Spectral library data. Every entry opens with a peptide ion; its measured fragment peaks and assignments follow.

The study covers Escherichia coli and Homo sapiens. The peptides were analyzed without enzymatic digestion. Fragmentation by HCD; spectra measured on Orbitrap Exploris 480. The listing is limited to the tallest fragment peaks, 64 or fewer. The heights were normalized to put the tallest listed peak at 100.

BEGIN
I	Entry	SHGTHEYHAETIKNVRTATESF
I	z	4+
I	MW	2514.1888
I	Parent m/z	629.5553
#M/Z	Intensity	annotation
110.071	11	H immonium
120.081	75	F immonium
129.102	20
136.076	5	Y immonium
166.086	100	y1
195.089	4	HG internal
197.104	8	a2
207.113	8
208.072	9
225.098	51	b2
235.108	7	y2-H2O
253.118	46	y2
282.120	7	b3
327.167	5
383.167	5	b4
398.203	7
461.202	6
469.240	5
475.199	8	b8²⁺
510.718	6	b9²⁺
566.525	4
575.239	11	b10²⁺
611.341	4
616.757	14	b11-H2O²⁺
625.049	4	p-H2O⁴⁺
625.303	4	p-NH3⁴⁺
625.761	12	b11²⁺
649.266	8	b6
673.290	4
678.341	5	b18³⁺
682.307	4	b12²⁺
697.345	6
706.016	7
709.350	4
712.021	12	b19³⁺
726.368	6
737.349	6	b13-H2O²⁺
740.363	5
743.351	4
745.705	9
749.034	10
755.035	40	b20³⁺
764.372	3	y20³⁺
766.368	4
769.039	4
772.389	9
773.380	3
774.718	6
778.046	13
784.049	23	b21³⁺
812.328	5	b7
859.426	6
900.489	6
941.473	4
949.383	3	b8
987.525	5
1006.512	4
1011.490	4
1019.999	12
1024.501	6	y9
1054.508	5
1063.523	8
1114.614	4
1132.048	3	b20²⁺
END
Conf.: confident